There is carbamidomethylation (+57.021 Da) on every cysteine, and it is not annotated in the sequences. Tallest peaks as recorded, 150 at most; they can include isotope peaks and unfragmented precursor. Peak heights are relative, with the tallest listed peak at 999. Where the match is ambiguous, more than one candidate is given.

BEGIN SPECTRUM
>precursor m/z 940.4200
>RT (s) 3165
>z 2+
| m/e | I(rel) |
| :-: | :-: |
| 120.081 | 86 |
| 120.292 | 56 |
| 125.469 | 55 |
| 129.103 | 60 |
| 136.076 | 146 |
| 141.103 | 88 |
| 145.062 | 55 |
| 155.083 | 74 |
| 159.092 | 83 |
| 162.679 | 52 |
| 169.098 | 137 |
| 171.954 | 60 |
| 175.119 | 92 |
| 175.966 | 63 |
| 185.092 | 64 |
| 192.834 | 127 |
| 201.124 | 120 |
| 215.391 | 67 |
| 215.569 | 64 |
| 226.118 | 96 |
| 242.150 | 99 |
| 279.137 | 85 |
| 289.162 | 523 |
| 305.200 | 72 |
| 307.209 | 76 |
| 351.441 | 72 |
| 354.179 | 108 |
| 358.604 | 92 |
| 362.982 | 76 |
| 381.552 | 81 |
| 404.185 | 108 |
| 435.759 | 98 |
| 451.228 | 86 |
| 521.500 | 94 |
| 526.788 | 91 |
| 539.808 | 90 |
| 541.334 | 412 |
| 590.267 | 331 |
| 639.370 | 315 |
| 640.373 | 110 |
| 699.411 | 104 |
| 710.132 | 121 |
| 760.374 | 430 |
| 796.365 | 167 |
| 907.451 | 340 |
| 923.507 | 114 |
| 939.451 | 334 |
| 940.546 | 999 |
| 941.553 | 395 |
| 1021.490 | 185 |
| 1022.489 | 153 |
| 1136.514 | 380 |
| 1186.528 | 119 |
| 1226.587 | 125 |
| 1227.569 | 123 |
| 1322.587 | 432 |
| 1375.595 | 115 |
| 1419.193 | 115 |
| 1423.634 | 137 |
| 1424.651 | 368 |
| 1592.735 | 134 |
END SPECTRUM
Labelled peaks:
289.162,y2
1322.587,y10
760.374,y6
1136.514,y9
907.451,y7
590.267,y4
1021.490,y8
796.365,y13(2+)
1022.489,y8 iso1
1423.634,y11
169.098,internal PA
404.185,y3
175.119,y1
141.103,internal PA-CO
120.081,Imm-F
159.092,Imm-W
185.092,internal SP
145.062,b2
Possible identities:
1. GSGSPATWDNFGIWDNR - 99%
Mods: none | Monoisotopic mass: 1878.8285 Da | Precursor error: -1.6 ppm | Explained intensity: 38% | Protein: Protein phosphatase Mn(2+)-dependent 1K (PPM1K, Q8N3J5) | Residues: 54-70 | Protein's organism: Homo sapiens | Measured neutral mass: 1878.825 Da

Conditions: Species sampled: Homo sapiens. Fragmentation | HCD.